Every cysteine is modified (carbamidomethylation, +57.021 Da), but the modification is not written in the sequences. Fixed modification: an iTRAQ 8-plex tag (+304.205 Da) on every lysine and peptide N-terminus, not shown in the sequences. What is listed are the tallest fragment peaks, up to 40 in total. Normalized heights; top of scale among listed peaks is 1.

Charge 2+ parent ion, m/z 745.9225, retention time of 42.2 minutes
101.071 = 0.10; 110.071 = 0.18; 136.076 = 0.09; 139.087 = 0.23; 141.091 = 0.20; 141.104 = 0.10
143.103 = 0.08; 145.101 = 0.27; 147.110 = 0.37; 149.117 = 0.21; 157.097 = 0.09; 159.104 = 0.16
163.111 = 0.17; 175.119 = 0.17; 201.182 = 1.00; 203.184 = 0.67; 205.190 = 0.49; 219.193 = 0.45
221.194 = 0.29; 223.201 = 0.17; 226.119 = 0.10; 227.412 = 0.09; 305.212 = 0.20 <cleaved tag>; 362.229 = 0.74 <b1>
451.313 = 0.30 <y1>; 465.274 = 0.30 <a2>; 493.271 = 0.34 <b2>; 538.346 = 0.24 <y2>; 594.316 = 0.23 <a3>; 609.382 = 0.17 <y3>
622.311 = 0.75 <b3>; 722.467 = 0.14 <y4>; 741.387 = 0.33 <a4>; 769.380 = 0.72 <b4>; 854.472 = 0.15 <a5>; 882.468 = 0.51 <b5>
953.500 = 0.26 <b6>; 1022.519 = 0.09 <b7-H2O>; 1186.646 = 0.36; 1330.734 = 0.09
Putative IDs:
1) GMEFLASK [99%]
Mods: only the fixed ones
Chemical formula: C53[13C]14H111N15[15N]2O18S
Calculated monoisotopic mass: 1489.8424 Da
Precursor mass error: -8.0 ppm
Explained intensity: 47%
Neutral mass: 1489.830 Da
Residues whose order the peaks leave open: none

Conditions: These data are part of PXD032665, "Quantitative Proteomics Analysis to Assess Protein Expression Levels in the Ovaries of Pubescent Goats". Material from Capra hircus was analysed. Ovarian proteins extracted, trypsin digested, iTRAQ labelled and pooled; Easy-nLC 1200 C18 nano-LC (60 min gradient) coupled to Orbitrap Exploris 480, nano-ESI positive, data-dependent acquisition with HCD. Recorded for this sample: strain: Anhui white goat; material: ovary; itraq mix: prepubertal and pubertal ovaries. The protease here was trypsin.